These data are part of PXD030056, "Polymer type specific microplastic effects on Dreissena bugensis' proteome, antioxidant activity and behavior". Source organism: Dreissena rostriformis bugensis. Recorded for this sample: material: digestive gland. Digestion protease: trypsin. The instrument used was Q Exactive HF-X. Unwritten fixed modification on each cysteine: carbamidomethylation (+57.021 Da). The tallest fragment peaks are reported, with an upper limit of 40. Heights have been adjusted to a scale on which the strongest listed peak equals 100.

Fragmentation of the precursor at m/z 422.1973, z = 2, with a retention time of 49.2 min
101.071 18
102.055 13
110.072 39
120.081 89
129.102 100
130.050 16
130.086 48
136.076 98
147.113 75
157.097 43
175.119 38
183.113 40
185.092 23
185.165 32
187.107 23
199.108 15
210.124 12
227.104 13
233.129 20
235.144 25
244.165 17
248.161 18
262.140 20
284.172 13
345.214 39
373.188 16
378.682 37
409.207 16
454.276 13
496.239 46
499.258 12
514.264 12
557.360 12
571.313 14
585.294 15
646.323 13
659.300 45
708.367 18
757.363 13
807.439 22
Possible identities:
1. SPYSFDK [0.99]
Calculated monoisotopic mass: 842.3810 Da
Intensity explained: 54%
Bond coverage: 6 of 6
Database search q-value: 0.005
Neutral mass: 842.380 Da
Stretches of unproven order: none
Identified fragments: [(129.102, "y1-H2O+"), (136.076, "imm Y"), (120.081, "imm F"), (147.113, "y1+"), (130.086, "y1-NH3+"), (496.239, "y4+"), (659.300, "y5+"), (157.097, "a2+"), (378.682, "y6++"), (185.092, "b2+"), (262.140, "y2+"), (409.207, "y3+")]